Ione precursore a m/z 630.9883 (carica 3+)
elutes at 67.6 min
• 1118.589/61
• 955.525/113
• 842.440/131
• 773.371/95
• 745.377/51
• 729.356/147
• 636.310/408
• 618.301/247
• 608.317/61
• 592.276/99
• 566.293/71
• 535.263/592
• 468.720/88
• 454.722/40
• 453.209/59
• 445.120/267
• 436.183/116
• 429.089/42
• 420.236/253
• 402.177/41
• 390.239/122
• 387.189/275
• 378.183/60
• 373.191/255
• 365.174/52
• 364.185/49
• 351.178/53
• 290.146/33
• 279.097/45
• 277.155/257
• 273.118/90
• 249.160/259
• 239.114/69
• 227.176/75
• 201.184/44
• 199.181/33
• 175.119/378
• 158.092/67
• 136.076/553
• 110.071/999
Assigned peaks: [(175.119, "y1"), (290.146, "y2"), (453.209, "y3"), (566.293, "y4"), (729.356, "y5"), (842.440, "y6"), (955.525, "y7"), (1118.589, "y8"), (420.236, "b1"), (535.263, "b2"), (636.310, "b3"), (773.371, "b4"), (387.189, "b4^2"), (468.720, "b5^2"), (158.092, "y1-NH3"), (273.118, "y2-NH3"), (436.183, "y3-NH3"), (618.301, "b3-H2O"), (378.183, "b4-H2O^2"), (608.317, "a3"), (745.377, "a4"), (199.181, "int. LL-CO"), (227.176, "int. LL"), (239.114, "int. TH"), (249.160, "int. YL-CO"), (277.155, "int. YL"), (279.097, "int. YD"), (390.239, "int. YLL"), (402.177, "int. THY"), (110.071, "imm(H)"), (136.076, "imm(Y)")]
Assignment: [iTRAQ8plex]-DDTHYLLYIYDR (0.99)
PTMs: an iTRAQ 8-plex tag on the N-terminus
Chemical formula: C80[13C]7H127N20[15N]O26
Bonds covered: 11 of 11
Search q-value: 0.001
Source protein: Exosome complex component 10 (Exosc10, D4A1X2)
Order taken from the database: none

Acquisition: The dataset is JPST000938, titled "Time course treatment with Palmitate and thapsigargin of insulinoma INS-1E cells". The specimen is from Rattus rattus. The sample: material: INS-1E insulinoma cells; strain: INS-1E. Proteolysis: trypsin. Fragmentation: HCD; instrument: LTQ Orbitrap Velos.